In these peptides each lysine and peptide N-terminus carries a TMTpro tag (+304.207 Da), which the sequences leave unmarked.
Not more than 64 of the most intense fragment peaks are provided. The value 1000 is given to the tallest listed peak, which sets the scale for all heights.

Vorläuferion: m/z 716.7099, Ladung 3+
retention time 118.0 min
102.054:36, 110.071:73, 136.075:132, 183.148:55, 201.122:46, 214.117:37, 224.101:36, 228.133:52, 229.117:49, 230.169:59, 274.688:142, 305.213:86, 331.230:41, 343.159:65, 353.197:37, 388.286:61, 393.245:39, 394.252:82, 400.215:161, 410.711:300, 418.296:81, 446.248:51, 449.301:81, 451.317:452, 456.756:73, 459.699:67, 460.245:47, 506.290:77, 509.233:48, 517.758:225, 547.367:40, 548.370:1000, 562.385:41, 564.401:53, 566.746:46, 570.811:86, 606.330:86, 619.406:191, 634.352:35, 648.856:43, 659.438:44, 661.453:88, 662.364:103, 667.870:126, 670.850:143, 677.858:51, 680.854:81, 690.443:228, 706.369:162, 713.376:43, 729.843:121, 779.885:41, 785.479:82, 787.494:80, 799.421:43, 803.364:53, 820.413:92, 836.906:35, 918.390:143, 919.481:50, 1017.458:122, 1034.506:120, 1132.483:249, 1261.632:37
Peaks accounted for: 201.122 int DL-CO; 214.117 int NV; 228.133 int LN; 229.117 int DL; 274.688 y2²⁺; 305.213 tag ion; 343.159 int DLN; 418.296 b1; 451.317 y1; 548.370 y2; 619.406 y3; 634.352 b3-H3PO4; 690.443 y4; 803.364 b4; 820.413 b5-H3PO4; 918.390 b5; 919.481 b6-H3PO4; 1017.458 b6; 1034.506 b7-H3PO4; 1132.483 b7; 1261.632 b9-H3PO4
Proposed peptides:
- IS[Phospho]M[Oxidation]ADVDLNVAAPK	high, 98%
Precursor error: -5.4 ppm | Explained intensity: 49%

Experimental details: The sample was digested using trypsin. The technique used to fragment the peptides was HCD.